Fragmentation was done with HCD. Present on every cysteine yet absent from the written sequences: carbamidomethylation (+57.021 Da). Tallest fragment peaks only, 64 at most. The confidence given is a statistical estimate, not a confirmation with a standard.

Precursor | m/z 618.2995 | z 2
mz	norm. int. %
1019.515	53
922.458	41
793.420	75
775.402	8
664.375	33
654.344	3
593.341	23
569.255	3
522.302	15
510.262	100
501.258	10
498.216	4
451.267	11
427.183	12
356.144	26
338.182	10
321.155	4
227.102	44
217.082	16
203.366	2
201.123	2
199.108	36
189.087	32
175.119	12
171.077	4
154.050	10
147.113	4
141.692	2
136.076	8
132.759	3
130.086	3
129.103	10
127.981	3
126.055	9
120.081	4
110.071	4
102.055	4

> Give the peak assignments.
y1 at 175.119; y2 at 338.182; y3 at 451.267; y4 at 522.302; y5 at 593.341; y6 at 664.375; y7 at 793.420; y8 at 922.458; y9 at 1019.515; y9^2 at 510.262; b2 at 217.082; y2-NH3 at 321.155; y7-H2O at 775.402; y9-H2O^2 at 501.258; a2 at 189.087; EP-CO internal at 199.108; EP internal at 227.102; EPE internal at 356.144; PEEA internal at 427.183; PEEAA internal at 498.216; PEEAAA internal at 569.255; immonium E at 102.055; immonium Y at 136.076

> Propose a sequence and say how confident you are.
SEPEEAAALYR 99%

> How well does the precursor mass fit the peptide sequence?
Error in ppm: +1.2 (calculated m/z 618.2988).